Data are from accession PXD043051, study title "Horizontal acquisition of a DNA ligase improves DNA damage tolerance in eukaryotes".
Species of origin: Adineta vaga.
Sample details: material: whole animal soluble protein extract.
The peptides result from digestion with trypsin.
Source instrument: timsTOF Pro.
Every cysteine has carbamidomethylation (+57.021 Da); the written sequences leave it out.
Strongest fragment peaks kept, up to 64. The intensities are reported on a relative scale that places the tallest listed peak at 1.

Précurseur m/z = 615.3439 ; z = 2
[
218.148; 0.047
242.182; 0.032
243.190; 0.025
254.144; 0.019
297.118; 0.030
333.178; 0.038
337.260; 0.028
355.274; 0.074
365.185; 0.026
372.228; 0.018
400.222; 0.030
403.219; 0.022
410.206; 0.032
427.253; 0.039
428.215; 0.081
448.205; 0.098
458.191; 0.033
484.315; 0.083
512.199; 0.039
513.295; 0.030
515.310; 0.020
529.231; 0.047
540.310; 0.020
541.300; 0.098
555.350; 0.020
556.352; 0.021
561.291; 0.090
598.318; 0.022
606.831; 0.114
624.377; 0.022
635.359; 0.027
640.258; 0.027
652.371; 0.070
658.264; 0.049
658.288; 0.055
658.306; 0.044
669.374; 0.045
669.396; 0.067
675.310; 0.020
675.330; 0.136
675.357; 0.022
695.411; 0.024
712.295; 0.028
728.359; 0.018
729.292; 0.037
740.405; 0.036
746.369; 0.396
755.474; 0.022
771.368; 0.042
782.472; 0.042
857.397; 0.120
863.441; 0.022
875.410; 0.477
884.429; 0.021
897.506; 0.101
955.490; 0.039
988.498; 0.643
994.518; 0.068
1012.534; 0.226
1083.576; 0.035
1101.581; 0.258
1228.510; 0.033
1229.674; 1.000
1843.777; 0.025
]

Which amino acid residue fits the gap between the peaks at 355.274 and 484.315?
It works out to 129.041, which fits glutamate (E) (residue mass 129.043).

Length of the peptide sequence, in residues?
The peptide has 11 residues.

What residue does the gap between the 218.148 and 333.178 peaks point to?
Delta = 115.030; match: aspartate (D) (residue mass 115.027).

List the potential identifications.
1) KLLEANIDDAK: 99%

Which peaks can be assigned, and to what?
218.148 y2, 242.182 b2, 333.178 y3, 337.260 b3-H2O, 355.274 b3, 428.215 int(LEAN), 448.205 y4, 458.191 int(NIDD), 484.315 b4, 555.350 b5, 561.291 y5, 606.831 p-NH3^2, 652.371 b6-NH3, 658.306 y6-NH3, 669.396 b6, 675.330 y6, 728.359 y7-H2O, 746.369 y7, 782.472 b7, 857.397 y8-H2O, 875.410 y8, 897.506 b8, 988.498 y9, 994.518 b9-H2O, 1012.534 b9, 1083.576 b10, 1101.581 y10, 1229.674 p

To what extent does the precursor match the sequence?
Referenced to the computed m/z of 615.3404, the error is +5.6 ppm.